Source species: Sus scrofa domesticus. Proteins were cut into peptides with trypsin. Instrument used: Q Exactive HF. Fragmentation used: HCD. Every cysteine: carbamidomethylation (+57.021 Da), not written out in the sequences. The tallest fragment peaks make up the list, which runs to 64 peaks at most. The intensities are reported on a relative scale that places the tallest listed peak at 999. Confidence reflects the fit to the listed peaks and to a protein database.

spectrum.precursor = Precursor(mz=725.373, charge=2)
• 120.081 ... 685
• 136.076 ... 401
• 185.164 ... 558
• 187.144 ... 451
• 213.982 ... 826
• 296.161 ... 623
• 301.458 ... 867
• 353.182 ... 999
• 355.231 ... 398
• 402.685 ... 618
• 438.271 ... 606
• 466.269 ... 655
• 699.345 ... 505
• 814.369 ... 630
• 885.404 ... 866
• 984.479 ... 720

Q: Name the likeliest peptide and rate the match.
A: [Gln->pyro-Glu]-QLAGLVADYYTPR, confident

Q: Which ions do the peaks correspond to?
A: 699.345 is y5, 814.369 is y6, 885.404 is y7, 984.479 is y8, 296.161 is b3, 353.182 is b4, 466.269 is b5, 438.271 is a5, 136.076 is imm Y

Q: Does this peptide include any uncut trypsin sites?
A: Missed cleavages: none.